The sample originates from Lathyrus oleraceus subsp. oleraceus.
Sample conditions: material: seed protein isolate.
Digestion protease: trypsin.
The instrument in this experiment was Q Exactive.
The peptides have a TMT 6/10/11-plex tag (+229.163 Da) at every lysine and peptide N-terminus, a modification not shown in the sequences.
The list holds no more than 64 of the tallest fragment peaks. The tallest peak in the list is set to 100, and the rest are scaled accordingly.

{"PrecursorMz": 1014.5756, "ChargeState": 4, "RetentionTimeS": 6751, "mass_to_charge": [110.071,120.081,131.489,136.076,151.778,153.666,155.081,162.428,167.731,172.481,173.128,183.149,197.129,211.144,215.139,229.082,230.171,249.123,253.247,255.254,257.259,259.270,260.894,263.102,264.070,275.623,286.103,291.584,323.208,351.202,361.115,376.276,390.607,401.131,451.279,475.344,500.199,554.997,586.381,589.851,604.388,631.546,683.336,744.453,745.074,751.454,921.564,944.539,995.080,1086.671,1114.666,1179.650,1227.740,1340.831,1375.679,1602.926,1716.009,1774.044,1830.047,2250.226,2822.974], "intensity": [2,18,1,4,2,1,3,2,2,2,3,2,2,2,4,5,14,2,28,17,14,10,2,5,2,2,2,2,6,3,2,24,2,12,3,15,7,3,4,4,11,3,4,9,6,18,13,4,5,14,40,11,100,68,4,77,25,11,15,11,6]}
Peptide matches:
1. KGEQNVLIFDLGGGTFDVSLLTIEEGIFEVK (confident, 99%)
Mods: only the fixed ones; Mass error: +6.1 ppm; Intensity explained: 72%; Backbone bonds with an ion: 15 of 30; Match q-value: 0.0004; Residues the ladder does not order: K1-Q4, N5-V6, G14-D17, V18-I23, G26-I27
Annotation:
m/z 120.081: imm(F)
m/z 197.129: int(LT-H2O)
m/z 215.139: int(LT)
m/z 230.171: whole tag
m/z 249.123: int(TF)
m/z 263.102: int(FD)
m/z 376.276: y(1)
m/z 451.279: b(4) 2+
m/z 475.344: y(2)
m/z 586.381: y(3)-H2O
m/z 604.388: y(3)
m/z 744.453: b(9) 2+
m/z 751.454: y(4)
m/z 921.564: y(6)
m/z 1086.671: a(6)
m/z 1114.666: b(6)
m/z 1179.650: y(8)
m/z 1227.740: b(7)
m/z 1340.831: b(8)
m/z 1602.926: b(10)
m/z 1716.009: b(11)
m/z 1830.047: b(13)
m/z 2250.226: b(17)